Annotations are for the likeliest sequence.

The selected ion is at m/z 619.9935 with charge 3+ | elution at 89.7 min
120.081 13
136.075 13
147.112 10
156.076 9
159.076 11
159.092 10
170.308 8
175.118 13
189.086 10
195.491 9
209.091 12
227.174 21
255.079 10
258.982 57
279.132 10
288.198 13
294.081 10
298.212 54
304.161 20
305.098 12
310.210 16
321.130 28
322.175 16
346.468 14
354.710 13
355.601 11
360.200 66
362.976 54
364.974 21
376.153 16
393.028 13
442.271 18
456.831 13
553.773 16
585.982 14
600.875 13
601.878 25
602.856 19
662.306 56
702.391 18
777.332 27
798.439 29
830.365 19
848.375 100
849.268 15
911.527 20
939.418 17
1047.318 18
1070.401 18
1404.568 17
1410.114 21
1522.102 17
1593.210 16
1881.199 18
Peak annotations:
848.375: y7
662.306: y5
798.439: b7
777.332: y6
304.161: y2
911.527: b8
830.365: y7-H2O
310.210: int. PIV
376.153: int. IDM(ox)
175.118: y1
Hits:
- LPIVIDM(ox)IVADTQEER	fairly confident
Modified residues: oxidation on M7
Formula: C80H136N20O28S
Share of listed intensity explained: 28%
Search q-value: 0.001
Source protein: Pyruvate, phosphate dikinase (THSYN_04510, A0A2K8U4G1)
Position in protein: 577-592
Neutral mass: 1856.959 Da
Order not fixed by the main ion series: L1-M7, T12-E14

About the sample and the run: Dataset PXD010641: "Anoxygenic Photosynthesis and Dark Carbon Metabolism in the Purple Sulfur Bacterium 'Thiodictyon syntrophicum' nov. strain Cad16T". Source species: Candidatus Thiodictyon syntrophicum str. Cad16. Sample conditions: strain: Cad16T; genome: GCA_002813775.1; material: cells from in situ dialysis bag culture; medium: autotrophic Pfennig's medium II; setting: Lake Cadagno chemocline, in situ. Proteins were digested with trypsin. The instrument was Q Exactive, and the fragmentation method was HCD.